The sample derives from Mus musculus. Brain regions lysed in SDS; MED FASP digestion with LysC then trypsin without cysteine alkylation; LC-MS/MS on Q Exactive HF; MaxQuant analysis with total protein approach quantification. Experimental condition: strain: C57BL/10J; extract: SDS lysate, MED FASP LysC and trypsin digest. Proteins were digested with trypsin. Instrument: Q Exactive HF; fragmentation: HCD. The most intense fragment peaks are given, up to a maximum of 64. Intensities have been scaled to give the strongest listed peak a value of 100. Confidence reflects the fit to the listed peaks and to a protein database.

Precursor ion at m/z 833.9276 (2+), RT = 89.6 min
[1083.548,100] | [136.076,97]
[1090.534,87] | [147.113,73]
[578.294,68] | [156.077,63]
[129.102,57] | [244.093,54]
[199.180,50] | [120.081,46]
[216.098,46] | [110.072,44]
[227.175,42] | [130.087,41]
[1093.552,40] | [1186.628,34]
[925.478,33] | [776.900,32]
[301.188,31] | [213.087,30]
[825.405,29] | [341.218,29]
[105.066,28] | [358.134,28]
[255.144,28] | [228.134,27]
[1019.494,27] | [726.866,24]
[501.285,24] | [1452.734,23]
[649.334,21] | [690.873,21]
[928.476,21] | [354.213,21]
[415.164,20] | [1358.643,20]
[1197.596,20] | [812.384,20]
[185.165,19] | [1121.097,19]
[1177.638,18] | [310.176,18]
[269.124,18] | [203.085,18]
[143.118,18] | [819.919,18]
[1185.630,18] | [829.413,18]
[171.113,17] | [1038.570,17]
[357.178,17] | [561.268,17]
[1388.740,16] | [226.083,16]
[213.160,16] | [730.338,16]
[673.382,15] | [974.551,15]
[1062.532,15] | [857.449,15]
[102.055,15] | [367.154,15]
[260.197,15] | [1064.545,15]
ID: ILNENPEENLFVVH (firm)
Modified residues: none
Calculated mass: 1665.8362 Da
Mass error: +2.6 ppm
Backbone bonds with an ion: 9 of 13
Protein's organism: Mus musculus
Neutral mass: 1665.841 Da
Cleavage: one end was not made by the enzyme
Residues the ladder does not order: P6-E7, E8-L10
Fragment assignments:
imm(E) 102.055
imm(H) 110.072
imm(F) 120.081
y1 156.077
a2 199.180
b2 227.175
y2 255.144
b3 341.218
y3 354.213
internal LNE 357.178
internal NEN 358.134
y4 501.285
internal PEENLF 730.338
parent-NH3++ 825.405
y7 857.449
y9 1083.548
y10 1197.596